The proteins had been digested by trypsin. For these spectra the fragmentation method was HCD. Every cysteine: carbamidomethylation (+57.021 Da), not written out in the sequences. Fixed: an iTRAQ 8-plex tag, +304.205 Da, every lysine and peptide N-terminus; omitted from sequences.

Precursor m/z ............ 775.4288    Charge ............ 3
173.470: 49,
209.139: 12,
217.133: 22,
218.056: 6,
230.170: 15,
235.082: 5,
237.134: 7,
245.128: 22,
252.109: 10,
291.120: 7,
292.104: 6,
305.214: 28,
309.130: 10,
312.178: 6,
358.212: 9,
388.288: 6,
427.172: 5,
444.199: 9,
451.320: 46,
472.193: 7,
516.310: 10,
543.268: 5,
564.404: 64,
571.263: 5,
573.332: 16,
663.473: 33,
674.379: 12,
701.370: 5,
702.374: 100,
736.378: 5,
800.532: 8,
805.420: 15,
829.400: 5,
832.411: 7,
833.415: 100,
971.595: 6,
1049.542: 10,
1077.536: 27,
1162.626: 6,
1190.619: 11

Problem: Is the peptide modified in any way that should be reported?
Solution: Nope.

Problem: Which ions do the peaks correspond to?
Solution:
m/z 209.14: HV-28 internal
m/z 217.13: PF-28 internal
m/z 237.13: HV internal
m/z 245.13: PF internal
m/z 252.11: NH internal
m/z 305.21: whole tag
m/z 309.13: GNH internal
m/z 358.21: PFL internal
m/z 451.32: y1
m/z 472.19: YGNH internal
m/z 516.31: b2
m/z 564.40: y2
m/z 573.33: b3
m/z 663.47: y3
m/z 674.38: a4
m/z 702.37: b4
m/z 800.53: y4
m/z 805.42: a5
m/z 833.42: b5
m/z 971.60: y6
m/z 1049.54: a7
m/z 1077.54: b7
m/z 1162.63: prec(2+)
m/z 1190.62: b8

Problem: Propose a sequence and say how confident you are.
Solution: {"PNGEMPFLYGNHVLK": "99%"}